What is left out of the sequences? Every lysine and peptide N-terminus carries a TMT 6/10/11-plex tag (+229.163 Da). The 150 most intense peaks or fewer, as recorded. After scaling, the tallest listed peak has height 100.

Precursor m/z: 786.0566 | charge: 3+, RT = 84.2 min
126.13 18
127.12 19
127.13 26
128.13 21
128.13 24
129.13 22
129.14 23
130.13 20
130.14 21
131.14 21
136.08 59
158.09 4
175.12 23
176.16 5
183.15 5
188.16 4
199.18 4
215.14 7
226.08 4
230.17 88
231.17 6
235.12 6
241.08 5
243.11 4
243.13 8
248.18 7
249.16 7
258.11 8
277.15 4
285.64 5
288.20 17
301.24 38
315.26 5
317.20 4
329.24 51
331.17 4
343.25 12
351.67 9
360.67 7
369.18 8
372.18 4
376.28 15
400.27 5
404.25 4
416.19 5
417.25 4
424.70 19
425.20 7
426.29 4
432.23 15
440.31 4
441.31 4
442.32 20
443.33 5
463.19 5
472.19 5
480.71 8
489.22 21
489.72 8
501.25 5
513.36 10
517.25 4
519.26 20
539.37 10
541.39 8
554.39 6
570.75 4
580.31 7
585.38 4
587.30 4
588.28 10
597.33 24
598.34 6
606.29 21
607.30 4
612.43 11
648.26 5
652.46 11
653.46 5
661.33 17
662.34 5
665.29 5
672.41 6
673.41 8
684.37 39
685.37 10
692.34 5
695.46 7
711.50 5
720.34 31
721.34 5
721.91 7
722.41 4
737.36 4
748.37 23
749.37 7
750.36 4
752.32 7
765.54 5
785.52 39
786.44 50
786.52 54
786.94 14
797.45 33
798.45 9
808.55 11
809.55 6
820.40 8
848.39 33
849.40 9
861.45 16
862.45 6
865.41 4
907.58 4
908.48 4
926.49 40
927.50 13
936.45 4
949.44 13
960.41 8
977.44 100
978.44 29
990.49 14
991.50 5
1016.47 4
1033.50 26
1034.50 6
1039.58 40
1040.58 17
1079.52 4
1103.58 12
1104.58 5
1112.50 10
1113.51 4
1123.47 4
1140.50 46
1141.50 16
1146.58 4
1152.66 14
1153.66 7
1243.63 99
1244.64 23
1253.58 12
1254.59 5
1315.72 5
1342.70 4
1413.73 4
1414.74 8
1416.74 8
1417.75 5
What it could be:
* SDSSNQEYIIELSPM(+15.99)EIR	firm
Modifications: oxidation on M15
Molecular formula: C97[13C]4H163N24[15N]O37S
Theoretical neutral mass: 2355.1467 Da
Share of listed intensity explained: 58%
Bonds covered: 16 of 17
Protein match: Alpha-mannosidase (LManII, Q8IPB7)
Taxon: Drosophila melanogaster
Neutral mass: 2355.148 Da
Peak labels: reporter 126.13; reporter 127.12; reporter 127.13; reporter 128.13; reporter 128.13; reporter 129.13; reporter 129.14; reporter 130.13; reporter 130.14; reporter 131.14; immonium Y 136.08; y1-17 158.09; y1 175.12; cleaved tag 230.17; cleaved tag M+1 231.17; y2 288.20; b1 317.20; y5^2 331.17; y3 417.25; b2 432.23; b3-18 501.25; b3 519.26; b4-18 588.28; y5-64 597.33; y5-64 M+1 598.34; b4 606.29; b4 M+1 607.30; y5 661.33; y5 M+1 662.34; y6-64 684.37; y6-64 M+1 685.37; a5 692.34; b5 720.34; b5 M+1 721.34; y6 748.37; y6 M+1 749.37; y7-64 797.45; y7-64 M+1 798.45; a6 820.40; b6 848.39; b6 M+1 849.40; y7 861.45; y7 M+1 862.45; y8-64 926.49; y8-64 M+1 927.50; a7 949.44; b7-17 960.41; b7 977.44; b7 M+1 978.44; y8 990.49; y8 M+1 991.50; y9-64 1039.58; y9-64 M+1 1040.58; y9 1103.58; y9 M+1 1104.58; a8 1112.50; a8 M+1 1113.51; b8-17 1123.47; b8 1140.50; b8 M+1 1141.50; y10-64 1152.66; y10-64 M+1 1153.66; b9 1253.58; b9 M+1 1254.59; y11-64 1315.72

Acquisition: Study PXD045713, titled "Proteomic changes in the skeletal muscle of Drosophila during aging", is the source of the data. Sample: Drosophila melanogaster. The sample: run type: fraction series; strain: w1118; material: thorax (skeletal muscle), male; mixed conditions: age 1 week and 8 weeks; fraction: 7. Cleaved with trypsin. Run on Orbitrap Fusion, fragmented with HCD.